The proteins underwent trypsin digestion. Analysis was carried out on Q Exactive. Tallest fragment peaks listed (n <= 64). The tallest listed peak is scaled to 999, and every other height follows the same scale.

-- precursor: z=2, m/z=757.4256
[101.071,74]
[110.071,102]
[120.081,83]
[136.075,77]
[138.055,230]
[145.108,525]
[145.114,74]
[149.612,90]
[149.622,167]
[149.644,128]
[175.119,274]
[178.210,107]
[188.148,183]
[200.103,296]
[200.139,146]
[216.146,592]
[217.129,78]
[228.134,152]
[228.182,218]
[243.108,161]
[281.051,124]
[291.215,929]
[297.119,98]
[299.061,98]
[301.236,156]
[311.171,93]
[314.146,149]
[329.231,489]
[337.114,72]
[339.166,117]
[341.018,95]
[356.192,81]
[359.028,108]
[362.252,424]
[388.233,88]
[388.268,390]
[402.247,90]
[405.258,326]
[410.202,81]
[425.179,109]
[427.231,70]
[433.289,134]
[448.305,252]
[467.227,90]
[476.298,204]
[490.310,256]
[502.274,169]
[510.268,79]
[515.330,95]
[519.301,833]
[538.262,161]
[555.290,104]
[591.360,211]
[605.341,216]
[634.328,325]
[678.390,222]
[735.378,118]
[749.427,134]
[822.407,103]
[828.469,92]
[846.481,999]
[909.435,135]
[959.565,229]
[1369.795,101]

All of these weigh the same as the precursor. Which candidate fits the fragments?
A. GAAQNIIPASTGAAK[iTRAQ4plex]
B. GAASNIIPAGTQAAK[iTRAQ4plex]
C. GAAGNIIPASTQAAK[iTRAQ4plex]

Best fit: A
Tally of matched b and y ions: 11 for A, 4 for B and 5 for C.

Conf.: high, 98%
Identified fragments: a2 (101.071), cleaved tag (145.108), b3 (200.103), y1 (291.215), internal-AQN (314.146), internal-QNI (356.192), y2 (362.252), b5-NH3 (425.179), internal-AQNI (427.231), y3 (433.289), y4 (490.310), b6-NH3 (538.262), b6 (555.290), y5 (591.360), y6 (678.390), y7 (749.427), y8-H2O (828.469), y8 (846.481), y9 (959.565)